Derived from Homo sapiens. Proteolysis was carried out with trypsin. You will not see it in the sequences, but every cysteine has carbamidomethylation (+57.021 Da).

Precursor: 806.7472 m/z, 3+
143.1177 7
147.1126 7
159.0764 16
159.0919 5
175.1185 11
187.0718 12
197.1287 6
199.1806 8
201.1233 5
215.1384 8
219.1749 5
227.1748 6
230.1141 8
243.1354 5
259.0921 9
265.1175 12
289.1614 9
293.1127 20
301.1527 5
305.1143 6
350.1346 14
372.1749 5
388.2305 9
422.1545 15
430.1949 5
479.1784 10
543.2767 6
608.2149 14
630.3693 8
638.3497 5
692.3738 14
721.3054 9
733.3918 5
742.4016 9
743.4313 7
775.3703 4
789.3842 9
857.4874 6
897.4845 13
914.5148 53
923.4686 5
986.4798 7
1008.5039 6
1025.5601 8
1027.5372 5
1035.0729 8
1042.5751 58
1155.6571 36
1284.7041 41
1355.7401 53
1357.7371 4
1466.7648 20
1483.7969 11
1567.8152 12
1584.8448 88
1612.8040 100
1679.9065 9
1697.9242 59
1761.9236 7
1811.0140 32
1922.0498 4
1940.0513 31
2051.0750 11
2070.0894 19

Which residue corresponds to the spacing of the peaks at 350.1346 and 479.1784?
The match is glutamate (E): gap 129.0438, residue mass 129.0426.

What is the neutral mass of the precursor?
In daltons, 2417.220, from (m/z − 1.00728) × 3.

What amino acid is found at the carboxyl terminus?
R = arginine.

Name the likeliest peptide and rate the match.
DAYEELLTQAEIQGNINKVNR
How sure: very strong

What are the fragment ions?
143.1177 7 ?
147.1126 7 ?
159.0764 16 a2
159.0919 5 ?
175.1185 11 y1
187.0718 12 b2
197.1287 6 int(LT-H2O)
199.1806 8 int(LL-CO)
201.1233 5 ?
215.1384 8 int(LT)
219.1749 5 ?
227.1748 6 int(LL)
230.1141 8 int(TQ)
243.1354 5 int(EL)
259.0921 9 int(EE)
265.1175 12 int(YE-CO)
289.1614 9 y2
293.1127 20 int(YE)
301.1527 5 int(TQA)
305.1143 6 ?
350.1346 14 b3
372.1749 5 int(EEL)
388.2305 9 y3
422.1545 15 int(YEE)
430.1949 5 int(TQAE)
479.1784 10 b4
543.2767 6 ?
608.2149 14 b5
630.3693 8 y5
638.3497 5 ?
692.3738 14 ?
721.3054 9 b6
733.3918 5 y13-H2O++
742.4016 9 y13++
743.4313 7 ?
775.3703 4 ?
789.3842 9 ?
857.4874 6 y7
897.4845 13 y8-NH3
914.5148 53 y8
923.4686 5 ?
986.4798 7 ?
1008.5039 6 ?
1025.5601 8 y9-NH3
1027.5372 5 ?
1035.0729 8 ?
1042.5751 58 y9
1155.6571 36 y10
1284.7041 41 y11
1355.7401 53 y12
1357.7371 4 ?
1466.7648 20 y13-NH3
1483.7969 11 y13
1567.8152 12 y14-NH3
1584.8448 88 y14
1612.8040 100 ?
1679.9065 9 y15-H2O
1697.9242 59 y15
1761.9236 7 ?
1811.0140 32 y16
1922.0498 4 y17-H2O
1940.0513 31 y17
2051.0750 11 y18-H2O
2070.0894 19 ?